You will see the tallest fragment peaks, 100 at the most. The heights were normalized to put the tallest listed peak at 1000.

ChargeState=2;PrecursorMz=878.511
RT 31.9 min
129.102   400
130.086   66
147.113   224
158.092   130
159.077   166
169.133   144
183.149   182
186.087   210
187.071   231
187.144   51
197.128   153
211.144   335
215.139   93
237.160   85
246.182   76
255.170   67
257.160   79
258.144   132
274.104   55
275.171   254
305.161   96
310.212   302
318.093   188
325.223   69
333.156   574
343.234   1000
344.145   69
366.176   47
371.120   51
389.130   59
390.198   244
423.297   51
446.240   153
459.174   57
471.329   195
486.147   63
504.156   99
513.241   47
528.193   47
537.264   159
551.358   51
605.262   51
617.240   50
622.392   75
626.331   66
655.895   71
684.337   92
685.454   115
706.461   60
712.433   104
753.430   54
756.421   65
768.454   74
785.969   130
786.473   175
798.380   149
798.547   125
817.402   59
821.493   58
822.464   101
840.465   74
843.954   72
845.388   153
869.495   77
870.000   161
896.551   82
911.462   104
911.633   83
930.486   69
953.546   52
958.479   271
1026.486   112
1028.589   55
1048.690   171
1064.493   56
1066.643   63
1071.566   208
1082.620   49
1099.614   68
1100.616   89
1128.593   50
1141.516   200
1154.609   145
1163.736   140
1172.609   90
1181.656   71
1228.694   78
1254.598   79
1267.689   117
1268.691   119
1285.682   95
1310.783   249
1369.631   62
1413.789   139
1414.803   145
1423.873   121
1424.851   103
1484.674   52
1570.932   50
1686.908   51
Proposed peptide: NAFLFDHLLTLKPVK - 99%
Molecular formula: C85H134N20O20 | Matched intensity: 55% | Cleavages seen: 13 of 14 | Protein: Eukaryotic translation initiation factor 3 subunit M (EIF3M, Q7L2H7) | Residues: 216-230 | Protein's organism: Homo sapiens
Fragment matches: y1-H2O = 129.102, y1-NH3 = 130.086, y1 = 147.113, a2 = 158.092, int. PV-CO = 169.133, b2 = 186.087, int. LT-CO = 187.144, int. PV = 197.128, int. LT = 215.139, y2 = 246.182, a3 = 305.161, y3-H2O = 325.223, b3 = 333.156, y3 = 343.234, int. DHL = 366.176, b4 = 446.240, y4 = 471.329, y11²⁺ = 655.895, y6 = 685.454, y12²⁺ = 712.433, y13²⁺ = 785.969, y13²⁺+i = 786.473, y7 = 798.547, a7 = 817.402, y14²⁺ = 821.493, b7 = 845.388, precursor-H2O²⁺ = 869.495, precursor-NH3²⁺ = 870.000, y8 = 911.633, a8 = 930.486, b8 = 958.479, y9 = 1048.690, b9 = 1071.566, b10-H2O = 1154.609, b10 = 1172.609, b11-H2O = 1267.689, b11-H2O+i = 1268.691, b11 = 1285.682, y11 = 1310.783, b12 = 1413.789, b12+i = 1414.803, y12 = 1423.873, y13 = 1570.932

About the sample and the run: Sample from Homo sapiens. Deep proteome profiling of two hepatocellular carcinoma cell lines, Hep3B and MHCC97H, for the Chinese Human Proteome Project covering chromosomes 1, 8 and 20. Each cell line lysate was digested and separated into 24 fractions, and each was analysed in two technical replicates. Conditions of this sample: run type: fraction series; strain: MHCC97H; material: cells; health: hepatocellular carcinoma; method: Q Exactive, data-dependent LC-MS/MS; fraction: fraction 21. Method used for fragmentation: HCD.